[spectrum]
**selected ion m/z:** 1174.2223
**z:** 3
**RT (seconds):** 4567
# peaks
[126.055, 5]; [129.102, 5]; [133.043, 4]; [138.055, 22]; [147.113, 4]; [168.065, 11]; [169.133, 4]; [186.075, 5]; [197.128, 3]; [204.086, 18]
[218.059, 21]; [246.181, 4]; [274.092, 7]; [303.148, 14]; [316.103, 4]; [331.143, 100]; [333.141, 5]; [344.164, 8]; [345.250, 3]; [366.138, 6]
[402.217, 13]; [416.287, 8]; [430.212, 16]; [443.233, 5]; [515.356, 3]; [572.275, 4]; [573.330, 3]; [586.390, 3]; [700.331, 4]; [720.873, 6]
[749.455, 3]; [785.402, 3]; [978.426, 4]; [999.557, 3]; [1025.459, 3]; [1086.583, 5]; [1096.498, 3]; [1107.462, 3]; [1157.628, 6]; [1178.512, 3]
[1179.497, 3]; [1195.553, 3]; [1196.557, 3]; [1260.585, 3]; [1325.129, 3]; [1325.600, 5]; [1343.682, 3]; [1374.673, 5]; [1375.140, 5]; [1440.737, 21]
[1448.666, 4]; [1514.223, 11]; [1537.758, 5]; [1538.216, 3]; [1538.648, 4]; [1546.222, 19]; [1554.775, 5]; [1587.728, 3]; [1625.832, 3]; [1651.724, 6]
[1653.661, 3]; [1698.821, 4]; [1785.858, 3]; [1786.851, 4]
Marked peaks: {"147.113": "y1 +K", "246.181": "y2 +V", "345.250": "y3 +V", "416.287": "y4 +A", "515.356": "y5 +V", "586.390": "y6 +A", "749.455": "y7 +Y", "999.557": "y9 +SY", "1086.583": "y10 +S", "1157.628": "y11 +A", "1343.682": "y13 +GE", "1440.737": "y14 +P", "720.873": "y14²⁺", "1554.775": "y15 +N", "1625.832": "y16 +A", "1785.858": "y17 +C(+57.02)", "1196.557": "y22²⁺", "1260.585": "y23²⁺ +Q", "1546.222": "y28²⁺", "218.059": "b2 +C(+57.02)G", "331.143": "b3 +L", "430.212": "b4 +V", "129.102": "y1-H2O", "1537.758": "y15-NH3", "1514.223": "y28-CH4SO²⁺", "133.043": "a1", "303.148": "a3", "402.217": "a4", "169.133": "int(VP-CO)", "197.128": "int(VP)", "344.164": "int(PVM(+15.99))", "443.233": "int(VPVM(+15.99))", "572.275": "int(PVM(+15.99)VE)", "700.331": "int(PVM(+15.99)VEQ)", "1786.851": "y17 iso1"}
ID: C(+57.02)GLVPVM(+15.99)VEQYDEAKC(+57.02)ANPGEASSYYAVAVVK (0.99)
Mods: carbamidomethylation on C1, oxidation on M7 and carbamidomethylation on C16
Molecular formula: C153H238N38O51S3
Theoretical neutral mass: 3519.6360 Da
Error: +2.6 ppm
Share of listed intensity explained: 68%
Cleavages seen: 20 of 31
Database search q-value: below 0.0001
Organism: Dicentrarchus labrax

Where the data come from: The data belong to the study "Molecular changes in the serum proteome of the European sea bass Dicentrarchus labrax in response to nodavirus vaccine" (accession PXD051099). The sample derives from Dicentrarchus labrax. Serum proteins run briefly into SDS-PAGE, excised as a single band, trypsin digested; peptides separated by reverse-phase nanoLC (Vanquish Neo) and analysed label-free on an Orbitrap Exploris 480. Recorded for this sample: material: blood serum. Proteins were digested with trypsin. Instrument for these spectra: Orbitrap Exploris 480.